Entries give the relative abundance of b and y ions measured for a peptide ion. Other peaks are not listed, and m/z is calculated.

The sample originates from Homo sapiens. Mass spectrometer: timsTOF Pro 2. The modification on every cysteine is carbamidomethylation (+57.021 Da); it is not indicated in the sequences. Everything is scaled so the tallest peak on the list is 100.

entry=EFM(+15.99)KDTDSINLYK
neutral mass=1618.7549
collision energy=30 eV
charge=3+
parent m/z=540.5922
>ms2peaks
310.1761 <46%> (y2)
423.2602 <46%> (y3)
537.3031 <100%> (y4)
598.8115 <41%> (y10²⁺)
650.3872 <33%> (y5)
672.3292 <44%> (y11²⁺)
737.4192 <26%> (y6)
852.4462 <33%> (y7)
883.3502 <10%> (b7)
1068.5208 <18%> (y9)
END

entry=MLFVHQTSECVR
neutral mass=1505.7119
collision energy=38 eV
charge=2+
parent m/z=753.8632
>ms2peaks
392.2002 <47%> (b3)
491.2686 <100%> (b4)
650.2927 <66%> (y5)
756.3862 <47%> (b6)
857.4338 <53%> (b7)
879.3989 <54%> (y7)
944.4658 <51%> (b8)
1016.4578 <47%> (y8)
1115.5262 <50%> (y9)
END

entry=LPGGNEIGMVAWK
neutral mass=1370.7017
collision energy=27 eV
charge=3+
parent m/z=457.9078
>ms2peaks
268.1656 <16%> (b3)
333.1921 <31%> (y2)
404.2292 <33%> (y3)
439.2299 <15%> (b5)
503.2976 <46%> (y4)
568.2725 <100%> (b6)
634.3381 <23%> (y5)
681.3566 <9%> (b7)
691.3596 <80%> (y6)
738.3781 <22%> (b8)
804.4437 <11%> (y7)
869.4186 <14%> (b9)
END

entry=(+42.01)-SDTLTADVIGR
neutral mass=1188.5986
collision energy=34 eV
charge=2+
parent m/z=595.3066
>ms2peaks
232.1404 <69%> (y2)
245.0768 <36%> (b2)
345.2245 <42%> (y3)
346.1245 <100%> (b3)
444.2929 <37%> (y4)
459.2086 <26%> (b4)
559.3198 <55%> (y5)
560.2562 <41%> (b5)
630.3569 <67%> (y6)
731.4046 <73%> (y7)
844.4887 <24%> (y8)
945.5364 <21%> (y9)
1060.5634 <16%> (y10)
END

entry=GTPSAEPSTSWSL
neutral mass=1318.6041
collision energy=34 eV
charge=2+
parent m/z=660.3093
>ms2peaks
219.1339 <43%> (y2)
256.1292 <62%> (b3)
405.2133 <46%> (y3)
414.1983 <40%> (b5)
492.2453 <46%> (y4)
543.2409 <100%> (b6)
640.2937 <47%> (b7)
680.3250 <31%> (y6)
727.3257 <53%> (b8)
777.3777 <96%> (y7)
828.3734 <64%> (b9)
906.4203 <41%> (y8)
915.4054 <21%> (b10)
977.4575 <54%> (y9)
1101.4847 <43%> (b11)
1188.5167 <43%> (b12)
END

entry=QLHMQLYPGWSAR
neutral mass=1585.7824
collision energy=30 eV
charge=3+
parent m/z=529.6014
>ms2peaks
333.1881 <91%> (y3)
337.1745 <86%> (y6²⁺)
379.2088 <58%> (b3)
510.2493 <50%> (b4)
519.2674 <63%> (y4)
576.2889 <100%> (y5)
638.3079 <53%> (b5)
673.3271 <39%> (y11²⁺)
673.3416 <79%> (y6)
751.3920 <59%> (b6)
914.4553 <87%> (b7)
END